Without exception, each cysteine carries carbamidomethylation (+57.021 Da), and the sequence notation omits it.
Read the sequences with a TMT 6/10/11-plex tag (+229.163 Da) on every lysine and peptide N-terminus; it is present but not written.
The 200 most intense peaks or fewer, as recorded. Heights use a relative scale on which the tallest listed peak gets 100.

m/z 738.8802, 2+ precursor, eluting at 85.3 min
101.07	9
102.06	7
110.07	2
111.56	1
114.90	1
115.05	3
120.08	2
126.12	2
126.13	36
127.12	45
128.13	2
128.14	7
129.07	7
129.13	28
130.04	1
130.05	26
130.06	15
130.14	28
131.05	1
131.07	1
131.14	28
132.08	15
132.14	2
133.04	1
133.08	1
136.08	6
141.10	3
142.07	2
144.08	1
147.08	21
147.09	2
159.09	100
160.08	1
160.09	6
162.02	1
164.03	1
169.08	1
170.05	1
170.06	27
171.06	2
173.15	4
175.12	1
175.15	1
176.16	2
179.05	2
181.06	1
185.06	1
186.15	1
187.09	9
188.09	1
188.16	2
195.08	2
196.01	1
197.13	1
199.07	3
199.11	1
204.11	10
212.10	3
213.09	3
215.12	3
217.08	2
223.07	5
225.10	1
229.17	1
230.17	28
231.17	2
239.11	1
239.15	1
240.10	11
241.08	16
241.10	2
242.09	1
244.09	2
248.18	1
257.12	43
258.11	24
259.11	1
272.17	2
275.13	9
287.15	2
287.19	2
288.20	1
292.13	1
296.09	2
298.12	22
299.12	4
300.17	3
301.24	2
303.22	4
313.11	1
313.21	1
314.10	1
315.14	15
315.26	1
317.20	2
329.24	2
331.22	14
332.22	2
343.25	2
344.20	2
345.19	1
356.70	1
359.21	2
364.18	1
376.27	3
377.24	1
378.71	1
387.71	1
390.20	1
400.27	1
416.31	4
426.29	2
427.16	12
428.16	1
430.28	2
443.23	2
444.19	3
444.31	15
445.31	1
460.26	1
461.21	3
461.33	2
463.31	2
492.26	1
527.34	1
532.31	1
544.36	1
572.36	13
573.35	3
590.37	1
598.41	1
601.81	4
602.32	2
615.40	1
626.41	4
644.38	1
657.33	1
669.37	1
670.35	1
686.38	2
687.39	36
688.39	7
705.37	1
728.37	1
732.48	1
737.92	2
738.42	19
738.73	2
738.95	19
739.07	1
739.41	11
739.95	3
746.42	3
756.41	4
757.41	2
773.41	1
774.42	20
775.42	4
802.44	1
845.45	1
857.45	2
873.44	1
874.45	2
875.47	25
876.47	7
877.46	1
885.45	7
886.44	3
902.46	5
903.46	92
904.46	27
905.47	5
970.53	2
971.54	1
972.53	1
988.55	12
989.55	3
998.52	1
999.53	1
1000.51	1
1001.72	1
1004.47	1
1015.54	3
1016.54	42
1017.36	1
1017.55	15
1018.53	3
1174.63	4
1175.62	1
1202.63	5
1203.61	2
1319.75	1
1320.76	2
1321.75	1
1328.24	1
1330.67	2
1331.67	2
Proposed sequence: TIQDSEIWQQ
Certainty: 99%
Competing matches: none found
Mods: only the fixed ones; Precursor error: -0.0 ppm; Share of listed intensity explained: 67%; Cleavages seen: 9 of 9; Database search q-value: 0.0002; Specificity: one end was not made by the enzyme; Order not shown by the fragments: none
Interpreted peaks:
101.07  imm(Q)
102.06  imm(E)
126.12  tag reporter
126.13  tag reporter
127.12  tag reporter
128.13  tag reporter
128.14  tag reporter
129.07  y1-H2O
129.13  tag reporter
130.14  tag reporter
131.14  tag reporter
132.14  tag reporter M+1
147.08  y1
159.09  imm(W)
160.09  imm(W) M+1
199.07  int SE-H2O
217.08  int SE
230.17  cleaved tag
231.17  cleaved tag M+1
244.09  int QD
257.12  y2-H2O
258.11  y2-NH3
259.11  y2-NH3 M+1
272.17  int IW-CO
275.13  y2
287.15  int WQ-CO
300.17  int IW
303.22  a1
315.14  int WQ
331.22  b1
332.22  b1 M+1
416.31  a2
426.29  b2-H2O
444.19  y3-NH3
444.31  b2
445.31  b2 M+1
461.21  y3
544.36  a3
572.36  b3
670.35  b4-NH3
687.39  b4
688.39  b4 M+1
756.41  b5-H2O
757.41  b5-H2O M+1
774.42  b5
775.42  b5 M+1
875.47  a6
876.47  a6 M+1
885.45  b6-H2O
886.44  b6-NH3
903.46  b6
904.46  b6 M+1
905.47  b6 M+2
988.55  a7
989.55  a7 M+1
1016.54  b7
1017.55  b7 M+1
1174.63  a8
1175.62  a8 M+1
1202.63  b8

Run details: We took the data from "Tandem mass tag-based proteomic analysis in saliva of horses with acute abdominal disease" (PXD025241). The sample derives from Equus caballus. The sample: material: saliva; mixed conditions: acute abdominal disease and healthy horses with pooled internal standard. Protein cleavage by trypsin. Acquired on Q Exactive Plus.